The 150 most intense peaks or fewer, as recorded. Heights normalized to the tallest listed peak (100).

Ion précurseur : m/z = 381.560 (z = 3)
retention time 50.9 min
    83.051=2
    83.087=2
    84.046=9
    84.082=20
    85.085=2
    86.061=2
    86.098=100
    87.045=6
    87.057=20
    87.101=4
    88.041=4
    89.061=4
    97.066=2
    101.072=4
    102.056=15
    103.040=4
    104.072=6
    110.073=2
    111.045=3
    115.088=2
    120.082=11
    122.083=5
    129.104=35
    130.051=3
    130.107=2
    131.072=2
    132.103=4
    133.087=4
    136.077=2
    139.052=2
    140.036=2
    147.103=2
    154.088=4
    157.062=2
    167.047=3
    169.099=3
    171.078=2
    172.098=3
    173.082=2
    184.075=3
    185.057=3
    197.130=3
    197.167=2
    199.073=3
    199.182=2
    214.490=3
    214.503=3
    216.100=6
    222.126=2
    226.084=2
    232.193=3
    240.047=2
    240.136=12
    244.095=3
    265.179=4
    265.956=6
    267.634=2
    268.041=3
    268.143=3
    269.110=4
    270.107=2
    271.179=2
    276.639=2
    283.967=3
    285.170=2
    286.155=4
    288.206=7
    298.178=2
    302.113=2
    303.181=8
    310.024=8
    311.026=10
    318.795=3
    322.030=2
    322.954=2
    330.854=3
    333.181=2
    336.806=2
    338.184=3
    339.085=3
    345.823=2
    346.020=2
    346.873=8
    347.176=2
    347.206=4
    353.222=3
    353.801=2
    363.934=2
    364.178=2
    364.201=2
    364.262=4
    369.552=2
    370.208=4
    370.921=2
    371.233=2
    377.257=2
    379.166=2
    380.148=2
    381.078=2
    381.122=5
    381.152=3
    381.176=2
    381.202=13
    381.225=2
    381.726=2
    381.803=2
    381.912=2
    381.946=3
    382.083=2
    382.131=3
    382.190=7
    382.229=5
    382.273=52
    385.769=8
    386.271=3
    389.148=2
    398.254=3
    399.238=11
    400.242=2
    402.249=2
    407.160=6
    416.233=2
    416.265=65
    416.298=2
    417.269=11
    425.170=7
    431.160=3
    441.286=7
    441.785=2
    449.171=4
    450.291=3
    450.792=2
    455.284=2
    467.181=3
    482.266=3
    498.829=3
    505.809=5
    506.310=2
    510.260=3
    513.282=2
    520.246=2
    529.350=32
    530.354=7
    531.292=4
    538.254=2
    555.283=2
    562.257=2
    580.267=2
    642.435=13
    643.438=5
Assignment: NEEKIIQRL - 99%
Modified residues: none; Cleavages seen: 7 of 8; From protein: Serine/threonine-protein phosphatase 6 regulatory subunit 3 (PPP6R3, Q5H9R7); Residues: 187-195; Precursor neutral mass: 1141.658 Da; Order taken from the database: N1-E2
Peak identities: 84.046 (imm. E-H2O), 84.082 (imm. K-NH3), 85.085 (imm. K-NH3 M+1), 86.098 (imm. L/I), 87.057 (a(1)), 87.101 (imm. L/I M+1), 101.072 (imm. Q), 102.056 (imm. E), 132.103 (y(1)), 216.100 (a(2)), 226.084 (b(2)-H2O), 244.095 (b(2)), 265.179 (y(4)^2), 271.179 (y(2)-NH3), 285.170 (internal-QR), 288.206 (y(2)), 353.222 (internal-EKI-H2O), 371.233 (internal-EKI), 377.257 (y(6)-NH3^2), 385.769 (y(6)^2), 386.271 (y(6)^2 M+1), 398.254 (y(3)-H2O), 399.238 (y(3)-NH3), 400.242 (y(3)-NH3 M+1), 416.265 (y(3)), 417.269 (y(3) M+1), 441.286 (y(7)-H2O^2), 441.785 (y(7)-H2O^2 M+1), 450.291 (y(7)^2), 450.792 (y(7)^2 M+1), 505.809 (y(8)-H2O^2), 506.310 (y(8)-H2O^2 M+1), 529.350 (y(4)), 530.354 (y(4) M+1), 642.435 (y(5)), 643.438 (y(5) M+1)

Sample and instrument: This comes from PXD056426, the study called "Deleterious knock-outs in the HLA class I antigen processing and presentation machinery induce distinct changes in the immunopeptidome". The biological source of the sample is Homo sapiens. HLA-I complexes immunoprecipitated with cross-linked W6/32 antibody from 10^8 cells, C18 desalting, iRT spike-in; Easy-nLC 1200 with 450 mm C18 column, 120 min gradient, Q Exactive HF-X, DDA Top20 and DIA. Experimental condition: strain: HAP1; material: cultured cells; extract: HLA class I immunopeptides (W6/32 immunoprecipitation). There was no protease digestion in this experiment. Fragmentation type: HCD.